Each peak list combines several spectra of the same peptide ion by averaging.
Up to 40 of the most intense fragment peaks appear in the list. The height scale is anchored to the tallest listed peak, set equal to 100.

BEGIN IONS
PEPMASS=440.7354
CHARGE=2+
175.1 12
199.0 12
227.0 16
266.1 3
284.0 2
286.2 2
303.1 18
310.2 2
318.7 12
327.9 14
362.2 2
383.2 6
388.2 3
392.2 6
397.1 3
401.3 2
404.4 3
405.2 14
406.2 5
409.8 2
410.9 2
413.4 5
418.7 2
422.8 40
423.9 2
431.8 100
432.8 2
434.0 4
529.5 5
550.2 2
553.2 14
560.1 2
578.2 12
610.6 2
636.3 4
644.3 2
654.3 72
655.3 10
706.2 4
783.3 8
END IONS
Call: PETLHQR
Match confidence: 0.98
Other possibilities: none in contention
Modified residues: none
Formula: C37H61N13O12
Calculated monoisotopic mass: 879.4563 Da
Intensity explained: 73%
Bond coverage: 5 of 6
From protein: Fructose-1,6-bisphosphatase class 1 (fbp, P0A993)
Position in protein: 302-308
Species: Escherichia coli
Peaks accounted for: 175.1 y1; 199.0 a2; 227.0 b2; 303.1 y2; 318.7 y5-H2O++; 327.9 y5++ or b3; 392.2 y6++; 431.8 precursor-H2O++; 553.2 y4; 560.1 b5-H2O; 578.2 b5; 636.3 y5-H2O; 654.3 y5; 655.3 y5 isotope; 706.2 b6; 783.3 y6

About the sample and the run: Species: Escherichia coli. The peptide ions were fragmented by CID. Expect fragment mass errors of up to 0.5 m/z.